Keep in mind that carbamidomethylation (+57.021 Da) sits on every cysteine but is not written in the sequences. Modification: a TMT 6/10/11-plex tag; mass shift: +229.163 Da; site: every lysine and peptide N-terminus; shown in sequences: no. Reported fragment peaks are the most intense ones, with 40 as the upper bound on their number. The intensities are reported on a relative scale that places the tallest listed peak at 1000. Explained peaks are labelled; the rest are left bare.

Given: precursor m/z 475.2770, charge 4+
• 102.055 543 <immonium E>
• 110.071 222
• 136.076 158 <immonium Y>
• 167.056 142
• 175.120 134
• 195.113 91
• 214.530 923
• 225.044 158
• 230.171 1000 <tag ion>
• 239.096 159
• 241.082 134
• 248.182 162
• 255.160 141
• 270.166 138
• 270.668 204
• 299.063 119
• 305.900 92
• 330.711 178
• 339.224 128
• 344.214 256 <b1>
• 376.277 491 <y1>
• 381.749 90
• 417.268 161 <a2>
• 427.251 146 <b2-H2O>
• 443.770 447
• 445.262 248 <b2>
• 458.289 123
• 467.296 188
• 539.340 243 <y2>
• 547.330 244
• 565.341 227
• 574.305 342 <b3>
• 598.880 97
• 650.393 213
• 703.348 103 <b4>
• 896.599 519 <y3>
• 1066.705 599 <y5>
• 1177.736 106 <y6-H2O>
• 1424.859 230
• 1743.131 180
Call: NTEEEGLKYK
Assignment confidence: near certain
Molecular formula: C76[13C]12H143N16[15N]3O26 | Monoisotopic mass: 1897.0765 Da | Precursor mass error: +1.2 ppm | Bonds covered: 8 of 9 | Source protein: Bcl-2-associated transcription factor 1 (BCLAF1, Q9NYF8) | Precursor neutral mass: 1897.079 Da | Order taken from the database: G6-L7

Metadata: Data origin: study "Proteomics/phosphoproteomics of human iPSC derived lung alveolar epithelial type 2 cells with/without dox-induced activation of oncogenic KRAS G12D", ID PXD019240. Species: Homo sapiens. Experimental condition: strain: iPSC line with NKX2-1 GFP and SFTPC tdTomato reporters; material: iPSC-derived alveolar epithelial type 2 cells; genotype: doxycycline-inducible KRAS G12D in AAVS1; extract: whole proteome; tmt mix: doxycycline vs vehicle. Cleaved with trypsin. Spectrometer: Q Exactive HF-X. Fragment m/z values are singly charged equivalents where a charge could be assigned, and as recorded otherwise.